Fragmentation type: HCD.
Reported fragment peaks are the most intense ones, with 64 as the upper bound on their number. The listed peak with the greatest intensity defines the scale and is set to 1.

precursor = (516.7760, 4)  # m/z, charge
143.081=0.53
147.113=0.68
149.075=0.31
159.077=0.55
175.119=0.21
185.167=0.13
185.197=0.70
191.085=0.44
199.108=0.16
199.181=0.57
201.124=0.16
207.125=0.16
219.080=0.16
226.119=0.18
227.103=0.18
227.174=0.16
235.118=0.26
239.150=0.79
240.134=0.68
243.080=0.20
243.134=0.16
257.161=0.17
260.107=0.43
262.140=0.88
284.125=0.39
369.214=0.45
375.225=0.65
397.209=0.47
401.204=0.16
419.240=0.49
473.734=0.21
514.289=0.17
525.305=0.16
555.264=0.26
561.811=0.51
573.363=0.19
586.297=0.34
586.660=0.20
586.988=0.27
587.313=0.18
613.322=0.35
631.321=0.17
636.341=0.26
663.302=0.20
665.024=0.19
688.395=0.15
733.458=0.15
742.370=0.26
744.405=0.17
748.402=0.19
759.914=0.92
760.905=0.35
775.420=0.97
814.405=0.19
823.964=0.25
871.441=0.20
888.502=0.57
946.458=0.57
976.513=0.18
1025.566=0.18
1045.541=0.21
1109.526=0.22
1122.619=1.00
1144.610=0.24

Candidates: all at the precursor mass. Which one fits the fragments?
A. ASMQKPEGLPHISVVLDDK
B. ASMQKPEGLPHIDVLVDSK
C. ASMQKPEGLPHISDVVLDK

Select C (ASMQKPEGLPHISDVVLDK).

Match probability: 0.99
What each peak is: y1+ = 147.11, b2+ = 159.08, y2+ = 262.14, internal-PEG = 284.13, y3+ = 375.23, internal-PEGL = 397.21, internal-SDVV = 401.20, y10++ = 561.81, y5+ = 573.36, internal-PEGLPH = 631.32, b12-H2O++ = 636.34, y18+++ = 665.02, y6+ = 688.40, y14++ = 759.91, y7+ = 775.42, y15++ = 823.96, y8+ = 888.50, y9+ = 1025.57, y10+ = 1122.62